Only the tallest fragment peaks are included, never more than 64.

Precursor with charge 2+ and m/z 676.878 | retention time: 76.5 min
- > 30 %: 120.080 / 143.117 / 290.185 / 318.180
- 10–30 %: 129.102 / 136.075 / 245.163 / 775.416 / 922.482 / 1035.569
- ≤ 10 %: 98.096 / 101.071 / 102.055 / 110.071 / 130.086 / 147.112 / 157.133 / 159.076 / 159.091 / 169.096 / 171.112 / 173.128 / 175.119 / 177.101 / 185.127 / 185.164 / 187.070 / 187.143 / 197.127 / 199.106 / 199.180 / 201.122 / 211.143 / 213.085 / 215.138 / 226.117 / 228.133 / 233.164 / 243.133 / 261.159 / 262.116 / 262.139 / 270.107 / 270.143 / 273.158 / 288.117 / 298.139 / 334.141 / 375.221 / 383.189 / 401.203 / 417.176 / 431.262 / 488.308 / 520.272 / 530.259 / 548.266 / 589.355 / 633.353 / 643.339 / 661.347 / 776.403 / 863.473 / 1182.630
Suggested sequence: (cam)-LFIFGETLLDK (confidence 0.85)
Modified residues: carbamidomethylation on the N-terminus
Formula: C65H101N13O18
Calculated mass: 1351.7388 Da
Matched intensity: 73%
Bonds covered: 9 of 10
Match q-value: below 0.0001
Source protein: RanBD1 domain-containing protein (PTTT1_LOCUS1947, A0A8J9T4H2)
Residues: 10-20
Species: Phaeodactylum tricornutum
Peak identities:
102.055	immonium E
120.080	immonium F
129.102	y1-H2O
130.086	y1-NH3
143.117	a1
147.112	y1
159.076	int. GE-CO
171.112	b1
187.070	int. GE
187.143	int. TL-CO
197.127	int. TL-H2O
215.138	int. TL
233.164	int. FI-CO
261.159	int. FI
262.139	y2
270.107	int. GET-H2O
288.117	int. GET
290.185	a2
318.180	b2
334.141	int. FGE
375.221	y3
401.203	int. GETL
431.262	b3
488.308	y4
589.355	y5
775.416	y7
922.482	y8
1035.569	y9
1182.630	y10

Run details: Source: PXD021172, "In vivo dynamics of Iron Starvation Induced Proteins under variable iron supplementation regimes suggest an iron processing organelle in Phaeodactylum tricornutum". The material is from Phaeodactylum tricornutum. Sample details: material: cells. Enzyme: trypsin. The mass spectrometer was Q Exactive Plus.